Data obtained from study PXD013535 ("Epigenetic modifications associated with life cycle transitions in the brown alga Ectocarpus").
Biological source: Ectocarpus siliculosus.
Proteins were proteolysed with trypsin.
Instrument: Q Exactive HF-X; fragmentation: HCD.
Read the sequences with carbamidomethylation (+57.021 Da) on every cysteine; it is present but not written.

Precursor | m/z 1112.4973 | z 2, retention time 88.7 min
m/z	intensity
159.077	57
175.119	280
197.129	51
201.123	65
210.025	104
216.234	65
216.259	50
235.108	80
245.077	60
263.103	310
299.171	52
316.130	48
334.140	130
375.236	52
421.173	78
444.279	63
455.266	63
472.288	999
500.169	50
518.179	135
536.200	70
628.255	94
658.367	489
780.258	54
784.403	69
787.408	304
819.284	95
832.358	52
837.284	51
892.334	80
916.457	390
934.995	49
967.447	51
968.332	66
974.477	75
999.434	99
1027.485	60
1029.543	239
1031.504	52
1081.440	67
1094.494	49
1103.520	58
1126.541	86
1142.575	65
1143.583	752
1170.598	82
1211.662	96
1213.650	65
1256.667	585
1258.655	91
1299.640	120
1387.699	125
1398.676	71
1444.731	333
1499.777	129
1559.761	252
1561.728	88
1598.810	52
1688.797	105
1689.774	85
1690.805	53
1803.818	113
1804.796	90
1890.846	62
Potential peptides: {"FDASDEDGMINLQ(+0.98)EWPTVR": "99%"}
PTMs: deamidation on Q13
Monoisotopic mass: 2222.9790 Da
Matched intensity: 71%
Cleavages seen: 16 of 18
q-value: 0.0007
Precursor neutral mass: 2222.980 Da
Stretches of unproven order: F1-D2, T17-V18
Fragment ions: 159.077 (internal AS); 175.119 (y1); 201.123 (internal TV); 235.108 (a2); 245.077 (internal DE); 263.103 (b2); 316.130 (b3-H2O); 334.140 (b3); 375.236 (y3); 421.173 (b4); 455.266 (y4-NH3); 472.288 (y4); 536.200 (b5); 658.367 (y5); 787.408 (y6); 819.284 (b8-H2O); 837.284 (b8); 916.457 (y7); 968.332 (b9); 1029.543 (y8); 1126.541 (y9-NH3); 1143.583 (y9); 1256.667 (y10); 1387.699 (y11); 1444.731 (y12); 1559.761 (y13); 1688.797 (y14); 1803.818 (y15); 1890.846 (y16)